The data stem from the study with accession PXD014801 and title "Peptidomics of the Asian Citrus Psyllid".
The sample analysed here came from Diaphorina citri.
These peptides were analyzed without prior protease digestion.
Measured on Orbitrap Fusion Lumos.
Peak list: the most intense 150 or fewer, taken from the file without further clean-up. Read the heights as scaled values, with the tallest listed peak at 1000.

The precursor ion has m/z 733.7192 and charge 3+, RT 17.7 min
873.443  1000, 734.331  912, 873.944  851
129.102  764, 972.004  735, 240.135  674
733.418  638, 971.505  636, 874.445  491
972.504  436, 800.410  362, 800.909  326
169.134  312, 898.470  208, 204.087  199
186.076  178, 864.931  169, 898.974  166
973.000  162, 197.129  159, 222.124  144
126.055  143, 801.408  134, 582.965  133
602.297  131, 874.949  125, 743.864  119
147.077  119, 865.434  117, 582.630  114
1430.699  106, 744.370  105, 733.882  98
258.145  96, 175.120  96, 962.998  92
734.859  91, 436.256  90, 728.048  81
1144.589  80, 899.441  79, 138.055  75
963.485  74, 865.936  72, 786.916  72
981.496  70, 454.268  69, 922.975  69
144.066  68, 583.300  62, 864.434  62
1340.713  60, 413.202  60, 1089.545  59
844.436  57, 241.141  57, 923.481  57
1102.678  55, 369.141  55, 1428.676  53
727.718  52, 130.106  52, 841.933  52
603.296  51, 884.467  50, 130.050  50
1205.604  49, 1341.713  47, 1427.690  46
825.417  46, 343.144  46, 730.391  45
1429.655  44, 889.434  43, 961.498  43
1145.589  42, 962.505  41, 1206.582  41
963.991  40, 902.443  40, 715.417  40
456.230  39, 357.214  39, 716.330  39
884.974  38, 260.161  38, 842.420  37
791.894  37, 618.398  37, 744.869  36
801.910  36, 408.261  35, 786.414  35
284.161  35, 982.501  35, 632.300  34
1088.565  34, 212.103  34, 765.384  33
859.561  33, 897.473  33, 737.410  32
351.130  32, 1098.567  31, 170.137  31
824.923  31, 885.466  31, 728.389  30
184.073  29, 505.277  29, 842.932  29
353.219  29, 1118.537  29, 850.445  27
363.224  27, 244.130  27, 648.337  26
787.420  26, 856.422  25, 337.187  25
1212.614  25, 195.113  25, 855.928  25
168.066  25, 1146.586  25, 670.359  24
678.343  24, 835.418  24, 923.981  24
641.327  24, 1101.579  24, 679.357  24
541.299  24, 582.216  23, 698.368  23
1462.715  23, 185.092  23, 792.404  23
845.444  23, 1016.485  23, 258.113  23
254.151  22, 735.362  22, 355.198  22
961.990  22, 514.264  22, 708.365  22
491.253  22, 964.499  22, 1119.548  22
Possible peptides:
* EKPVPSVEKSHHNKPNMIQ: firm
Mods: none; Chemical formula: C95H155N29O29S; Monoisotopic mass: 2198.1266 Da; Matched intensity: 50%; Protein match: Death-associated protein 1 (LOC103518836, A0A1S3DJB6); Residues: 77-95; Precursor neutral mass: 2198.136 Da
Fragment matches: y15++ 873.443, y15++ 13C 873.944, y17++ 13C 972.004, b2-H2O+ 240.135, y17++ 971.505, y15++ 13C2 874.445, y17++ 13C2 972.504, internal PV-CO 169.134, y15-NH3++ 864.931, y17++ 13C3 973.000, internal PV 197.129, y5+ 602.297, y15++ 13C3 874.949, y1+ 147.077, y15-NH3++ 13C 865.434, b2+ 258.145, y17-NH3++ 962.998, b4-H2O+ 436.256, p-NH3+++ 728.048, y15-NH3++ 13C2 865.936, y8+ 981.496, b4+ 454.268, y16++ 922.975, y15-H2O++ 864.434, internal PSVE 413.202, y7+ 844.436, b2-H2O+ 13C 241.141, y16++ 13C 923.481, p-H2O+++ 727.718, y5+ 13C 603.296, y1-NH3+ 130.050, internal PNM 343.144, y6+ 730.391, b17-H2O++ 961.498, internal PNMI 456.230, internal VEK 357.214, y2+ 260.161, internal VPS 284.161, y8+ 13C 982.501, internal PN 212.103, internal PV-CO 13C 170.137, y14++ 824.923, p-NH3+++ 13C 728.389, b3-H2O+ 337.187, y16++ 13C2 923.981, b10++ 541.299, y12+ 1462.715, internal PS 185.092, y7+ 13C 845.444, b3+ 355.198, y8++ 491.253